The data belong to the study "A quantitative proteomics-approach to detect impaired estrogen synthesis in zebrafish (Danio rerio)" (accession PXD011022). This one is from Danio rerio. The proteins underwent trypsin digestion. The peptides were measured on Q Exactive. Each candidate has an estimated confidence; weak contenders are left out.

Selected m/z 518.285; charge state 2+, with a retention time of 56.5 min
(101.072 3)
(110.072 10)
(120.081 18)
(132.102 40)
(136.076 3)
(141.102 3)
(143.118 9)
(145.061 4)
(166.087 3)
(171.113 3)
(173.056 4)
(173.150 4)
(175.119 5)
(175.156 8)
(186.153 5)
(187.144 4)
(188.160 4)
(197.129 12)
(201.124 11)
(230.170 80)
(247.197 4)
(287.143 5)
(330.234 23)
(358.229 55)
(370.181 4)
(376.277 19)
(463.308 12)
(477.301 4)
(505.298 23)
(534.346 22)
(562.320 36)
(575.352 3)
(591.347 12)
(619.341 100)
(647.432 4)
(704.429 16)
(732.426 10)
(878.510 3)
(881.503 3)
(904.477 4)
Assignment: [TMT6plex]-QFGGIGDI (prob. 0.99)
Theoretical neutral mass: 1034.5600 Da
Bonds covered: 6 of 7
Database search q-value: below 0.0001
Source protein: Fgg protein (fgg, Q7ZVG7)
Protein positions: 424-431
Species: Danio rerio
Neutral mass: 1034.555 Da
Order not fixed by the main ion series: G6-D7
Annotated peaks:
  101.072 Q immonium
  120.081 F immonium
  132.102 y1
  143.118 internal-GI-CO
  145.061 internal-GD-CO
  171.113 internal-GI
  173.056 internal-GD
  230.170 tag ion
  330.234 a1
  358.229 b1
  477.301 a2
  505.298 b2
  562.320 b3
  591.347 a4
  619.341 b4
  704.429 a5
  732.426 b5
  904.477 b7